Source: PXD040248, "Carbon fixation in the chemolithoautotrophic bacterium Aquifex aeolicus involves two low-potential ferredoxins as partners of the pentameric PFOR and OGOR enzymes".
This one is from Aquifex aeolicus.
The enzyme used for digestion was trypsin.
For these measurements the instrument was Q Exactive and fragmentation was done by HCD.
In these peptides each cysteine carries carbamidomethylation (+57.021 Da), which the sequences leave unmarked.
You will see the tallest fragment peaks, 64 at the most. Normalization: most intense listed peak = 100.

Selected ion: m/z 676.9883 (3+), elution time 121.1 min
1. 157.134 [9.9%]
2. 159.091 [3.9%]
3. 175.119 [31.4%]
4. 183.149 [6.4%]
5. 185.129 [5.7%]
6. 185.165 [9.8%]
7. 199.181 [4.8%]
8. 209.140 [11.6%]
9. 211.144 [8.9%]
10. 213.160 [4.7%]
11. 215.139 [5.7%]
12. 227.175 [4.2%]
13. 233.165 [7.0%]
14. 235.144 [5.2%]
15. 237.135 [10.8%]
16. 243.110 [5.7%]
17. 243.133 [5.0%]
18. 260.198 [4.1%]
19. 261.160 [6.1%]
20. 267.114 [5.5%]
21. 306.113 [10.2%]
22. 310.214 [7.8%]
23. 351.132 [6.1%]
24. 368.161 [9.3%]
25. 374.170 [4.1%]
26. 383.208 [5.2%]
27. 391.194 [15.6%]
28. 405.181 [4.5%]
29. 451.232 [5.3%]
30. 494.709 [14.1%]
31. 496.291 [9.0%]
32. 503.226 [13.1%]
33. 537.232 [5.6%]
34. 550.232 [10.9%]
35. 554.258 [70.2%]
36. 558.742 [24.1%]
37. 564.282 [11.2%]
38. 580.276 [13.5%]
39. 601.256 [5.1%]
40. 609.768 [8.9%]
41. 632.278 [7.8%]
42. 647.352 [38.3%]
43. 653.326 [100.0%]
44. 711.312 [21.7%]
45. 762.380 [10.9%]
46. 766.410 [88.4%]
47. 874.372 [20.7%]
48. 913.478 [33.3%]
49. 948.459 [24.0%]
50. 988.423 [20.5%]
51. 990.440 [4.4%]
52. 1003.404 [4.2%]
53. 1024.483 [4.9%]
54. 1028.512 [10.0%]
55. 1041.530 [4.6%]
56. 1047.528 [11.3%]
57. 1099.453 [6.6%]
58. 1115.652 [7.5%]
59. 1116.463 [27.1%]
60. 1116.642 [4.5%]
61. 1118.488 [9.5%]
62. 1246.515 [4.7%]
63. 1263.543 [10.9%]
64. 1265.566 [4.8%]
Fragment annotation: 175.119 y1; 391.194 y3; 554.258 y4; 653.326 y5; 766.410 y6; 913.478 y7; 1041.530 y8; 185.129 b2; 451.232 b4; 580.276 b5; 711.312 b6; 874.372 b7; 988.423 b8; 494.709 b8^2; 1116.463 b9; 558.742 b9^2; 1263.543 b10; 632.278 b10^2; 374.170 y3-17; 537.232 y4-17; 1099.453 b9-17; 550.232 b9-17^2; 1246.515 b10-17; 157.134 a2; 185.165 internal LV-28; 213.160 internal LV; 233.165 internal FL-28; 243.110 internal NQ; 261.160 internal FL
Top candidate: LAEHEMYNQFLVYTDR - confident
Elemental formula: C91H133N23O28S
Precursor error: +1.0 ppm
Explained intensity: 66%
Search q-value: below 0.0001
From protein: NADH-quinone oxidoreductase subunit C/D 1 (nuoC1, O66826)
Protein positions: 262-277
Protein's organism: Aquifex aeolicus
Precursor neutral mass: 2027.943 Da
Stretches of unproven order: L1-A2, E3-H4, T14-D15